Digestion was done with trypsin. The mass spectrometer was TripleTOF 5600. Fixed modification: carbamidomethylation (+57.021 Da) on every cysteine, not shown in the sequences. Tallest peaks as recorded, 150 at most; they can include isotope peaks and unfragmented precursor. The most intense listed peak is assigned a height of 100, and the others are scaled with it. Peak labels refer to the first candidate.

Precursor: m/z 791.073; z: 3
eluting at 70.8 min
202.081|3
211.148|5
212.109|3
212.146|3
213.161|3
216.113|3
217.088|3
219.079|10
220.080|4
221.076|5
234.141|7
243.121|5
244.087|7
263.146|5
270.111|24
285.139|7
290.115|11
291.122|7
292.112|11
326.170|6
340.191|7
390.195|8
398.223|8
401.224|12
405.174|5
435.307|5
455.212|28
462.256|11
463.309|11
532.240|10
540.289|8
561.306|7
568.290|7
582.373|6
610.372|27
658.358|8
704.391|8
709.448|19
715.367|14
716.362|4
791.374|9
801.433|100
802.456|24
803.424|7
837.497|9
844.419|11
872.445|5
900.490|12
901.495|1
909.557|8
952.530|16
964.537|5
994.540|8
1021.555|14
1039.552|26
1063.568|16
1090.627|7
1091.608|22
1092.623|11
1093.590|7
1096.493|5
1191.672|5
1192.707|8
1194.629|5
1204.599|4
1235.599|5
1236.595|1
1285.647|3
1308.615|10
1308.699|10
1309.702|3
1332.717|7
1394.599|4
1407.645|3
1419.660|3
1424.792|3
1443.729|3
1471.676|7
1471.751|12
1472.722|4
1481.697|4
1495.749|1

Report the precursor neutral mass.
With 1.00728 as the proton mass, (m/z − 1.00728) × 3 = 2370.197 Da.

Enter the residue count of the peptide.
It contains 21 residues.

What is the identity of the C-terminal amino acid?
It is lysine (K).

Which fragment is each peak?
801.433 = y_7, 455.212 = internal-PLED, 610.372 = b_5, 1039.552 = b_9, 270.111 = internal-PGD, 709.448 = b_6, 952.530 = b_8, 1063.568 = y_9, 1021.555 = b_9-H2O, 1471.751 = b_13, 401.224 = y_7++, 900.490 = y_8, 462.256 = y_4, 463.309 = b_4, 532.240 = internal-PGDYV, 837.497 = b_7, 398.223 = internal-LHF, 704.391 = y_6, 234.141 = y_2, 582.373 = a_5, 435.307 = a_4, 1235.599 = y_11, 213.161 = b_2, 1443.729 = a_13, 901.495 = y_8 M+1, 1236.595 = y_11 M+1

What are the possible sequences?
VLLHFVQDSPGDYVPLEDISK [0.99]

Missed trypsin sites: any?
Zero missed sites.